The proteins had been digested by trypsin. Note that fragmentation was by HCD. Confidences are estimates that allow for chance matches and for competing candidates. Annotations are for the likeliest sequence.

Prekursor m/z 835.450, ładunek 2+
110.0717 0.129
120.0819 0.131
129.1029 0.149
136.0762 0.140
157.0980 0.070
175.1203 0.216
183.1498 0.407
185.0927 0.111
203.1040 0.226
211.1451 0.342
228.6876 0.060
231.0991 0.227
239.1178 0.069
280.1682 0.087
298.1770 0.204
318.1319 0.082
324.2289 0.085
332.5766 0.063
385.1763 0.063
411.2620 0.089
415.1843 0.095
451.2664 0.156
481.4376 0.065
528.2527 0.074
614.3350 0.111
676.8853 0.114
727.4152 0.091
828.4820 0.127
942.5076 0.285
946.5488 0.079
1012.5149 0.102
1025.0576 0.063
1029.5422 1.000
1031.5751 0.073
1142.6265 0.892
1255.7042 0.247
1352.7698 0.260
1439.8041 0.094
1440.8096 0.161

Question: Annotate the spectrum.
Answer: 175.12: y1, 451.27: y3, 614.34: y4, 727.42: y5, 942.51: y7, 1029.54: y8, 1142.63: y9, 1255.70: y10, 1352.77: y11, 676.89: y11²⁺, 1439.80: y12, 231.10: b2, 318.13: b3, 415.18: b4, 1012.51: y8-NH3, 203.10: a2, 157.10: int SP-CO, 183.15: int PI-CO, 185.09: int SP, 211.15: int PI, 280.17: int SPI-H2O, 298.18: int SPI, 324.23: int PII, 411.26: int SPII, 136.08: imm(Y), 1440.81: y12 isotope

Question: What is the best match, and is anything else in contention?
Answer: TESPIISNTLYYIR
Confidence: confident
Other contenders: none found

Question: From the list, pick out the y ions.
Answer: y1, y3, y4, y5, y7, y8, y9, y10, y11 and y12.

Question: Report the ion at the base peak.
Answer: The m/z 1029.5422 peak is y8, meaning the last 8 residues (SNTLYYIR), charge 1+.